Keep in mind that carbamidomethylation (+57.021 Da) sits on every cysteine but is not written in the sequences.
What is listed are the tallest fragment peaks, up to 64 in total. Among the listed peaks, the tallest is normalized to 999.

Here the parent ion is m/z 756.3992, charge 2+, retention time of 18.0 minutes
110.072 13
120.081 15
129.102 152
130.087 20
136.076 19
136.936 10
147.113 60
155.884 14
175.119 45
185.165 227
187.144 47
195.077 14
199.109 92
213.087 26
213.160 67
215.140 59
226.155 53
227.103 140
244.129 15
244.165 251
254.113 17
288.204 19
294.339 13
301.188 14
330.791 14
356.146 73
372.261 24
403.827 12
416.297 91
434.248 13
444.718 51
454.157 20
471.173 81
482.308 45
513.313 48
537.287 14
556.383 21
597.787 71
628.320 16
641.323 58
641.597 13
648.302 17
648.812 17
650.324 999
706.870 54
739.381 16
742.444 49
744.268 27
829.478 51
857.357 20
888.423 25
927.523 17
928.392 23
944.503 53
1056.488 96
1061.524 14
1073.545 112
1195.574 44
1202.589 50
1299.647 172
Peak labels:
y1 +K 147.113
y2 +P 244.165
y3 +K 372.261
y5 +LA 556.383
y7 +GE 742.444
y8 +S 829.478
y9 +D 944.503
y10 +E 1073.545
y11 +E 1202.589
y12 +P 1299.647
y12^2 650.324
y13^2 +L 706.870
b2 +VL 213.160
y1-H2O 129.102
y1-NH3 130.087
y2-H2O 226.155
y12-H2O^2 641.323
a2 185.165
int. PE-CO 199.109
int. PE 227.103
int. PEE 356.146
int. PEED 471.173
Likeliest peptide: VLPEEDSGELAKPK (0.99)
Formula: C66H110N16O24; Precursor error: -2.7 ppm; Bonds covered: 11 of 13; Protein: Serine-threonine kinase receptor-associated protein (STRAP, Q9Y3F4); Location: 306-319; Species: Homo sapiens; Precursor neutral mass: 1510.784 Da

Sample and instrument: Derived from Homo sapiens. Sample conditions: run type: fraction series; strain: Hep3B; material: cells; health: hepatocellular carcinoma; method: Q Exactive, data-dependent LC-MS/MS; fraction: fraction 19. Which fragmentation method? HCD.